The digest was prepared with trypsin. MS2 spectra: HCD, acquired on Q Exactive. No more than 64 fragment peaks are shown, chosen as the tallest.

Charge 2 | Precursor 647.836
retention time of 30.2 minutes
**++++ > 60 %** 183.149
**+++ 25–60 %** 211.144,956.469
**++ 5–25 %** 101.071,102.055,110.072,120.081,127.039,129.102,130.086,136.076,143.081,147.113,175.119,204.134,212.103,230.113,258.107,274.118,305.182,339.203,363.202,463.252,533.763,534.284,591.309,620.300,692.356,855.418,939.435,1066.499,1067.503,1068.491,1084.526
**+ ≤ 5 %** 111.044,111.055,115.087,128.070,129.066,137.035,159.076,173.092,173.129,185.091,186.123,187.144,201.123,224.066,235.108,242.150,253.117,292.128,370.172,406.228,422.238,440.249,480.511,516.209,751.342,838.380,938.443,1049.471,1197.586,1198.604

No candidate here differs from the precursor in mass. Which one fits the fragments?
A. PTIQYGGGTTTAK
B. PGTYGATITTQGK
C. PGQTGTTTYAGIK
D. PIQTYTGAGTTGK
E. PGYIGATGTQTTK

It is D, PIQTYTGAGTTGK. Ion types: b and y; matched: 4 for A, 3 for B, 1 for C, 14 for D and 1 for E.

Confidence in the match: secure
Matched peaks:
imm. Q 101.071
internal GA 129.066
y1-H2O 129.102
y1-NH3 130.086
imm. Y 136.076
y1 147.113
internal TG 159.076
a2 183.149
y2-H2O 186.123
y2 204.134
b2 211.144
internal QT-H2O 212.103
internal QT 230.113
internal IQ 242.150
y3 305.182
b3 339.203
y4 406.228
b4-H2O 422.238
b4 440.249
y5 463.252
y11-H2O++ 533.763
y6 534.284
y7 591.309
y8 692.356
y9 855.418
y10-NH3 939.435
y10 956.469
y11-NH3 1067.503
y11 1084.526